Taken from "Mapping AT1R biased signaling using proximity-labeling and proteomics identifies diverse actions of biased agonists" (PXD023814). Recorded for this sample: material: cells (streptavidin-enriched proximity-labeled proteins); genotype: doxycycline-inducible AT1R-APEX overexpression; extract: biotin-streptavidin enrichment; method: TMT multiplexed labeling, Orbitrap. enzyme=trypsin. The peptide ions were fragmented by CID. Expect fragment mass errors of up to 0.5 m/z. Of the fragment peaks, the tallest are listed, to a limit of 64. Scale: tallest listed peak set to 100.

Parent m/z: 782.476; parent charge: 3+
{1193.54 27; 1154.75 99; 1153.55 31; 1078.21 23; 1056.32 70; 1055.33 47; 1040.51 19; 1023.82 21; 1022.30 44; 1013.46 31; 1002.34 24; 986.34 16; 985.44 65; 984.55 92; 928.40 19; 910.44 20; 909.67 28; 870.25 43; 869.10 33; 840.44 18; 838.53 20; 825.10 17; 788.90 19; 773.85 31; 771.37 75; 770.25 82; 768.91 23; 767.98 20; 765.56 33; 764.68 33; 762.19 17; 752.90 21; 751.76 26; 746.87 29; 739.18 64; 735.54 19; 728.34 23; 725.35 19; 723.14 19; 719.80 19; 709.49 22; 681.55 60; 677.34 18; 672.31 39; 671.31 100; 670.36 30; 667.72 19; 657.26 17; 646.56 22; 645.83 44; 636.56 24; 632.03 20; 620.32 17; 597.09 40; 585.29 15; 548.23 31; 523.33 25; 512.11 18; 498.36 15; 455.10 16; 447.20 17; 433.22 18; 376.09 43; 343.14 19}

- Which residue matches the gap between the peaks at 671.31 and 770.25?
  Observed 98.94, residue mass 99.07, matched to valine (V).

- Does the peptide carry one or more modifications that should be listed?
  Yes, it has a TMT 6/10/11-plex tag on the N-terminus.

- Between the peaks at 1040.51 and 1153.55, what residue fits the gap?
  Subtraction gives 113.04, which matches the residue mass of leucine or isoleucine (L/I) (113.08).

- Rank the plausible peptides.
  (+229.16)-LLTLGLSLLHADVVPNATIR [0.99]

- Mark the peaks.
  y6 671.31, y7 770.25, y8 869.10, y9 984.55, y10 1055.33, y16^2 838.53, y19^2 1002.34, b1 343.14, b4 670.36, b6 840.44, b8 1040.51, b9 1153.55, b10^2 645.83, b11^2 681.55, b12^2 739.18, y11^2 or y17^3 597.09, y6+i 672.31, y9+i 985.44

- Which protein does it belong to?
  Putative inactive phosphatidylinositol 4-kinase alpha-like protein P1 (PI4KAP1, Q8N8J0), residues 95 to 114; it is shared, with other genes numbering 2.

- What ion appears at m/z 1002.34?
  The peak at m/z 1002.34 comes from y19^2, that is, the last 19 residues (LTLGLSLLHADVVPNATIR), charge 2+.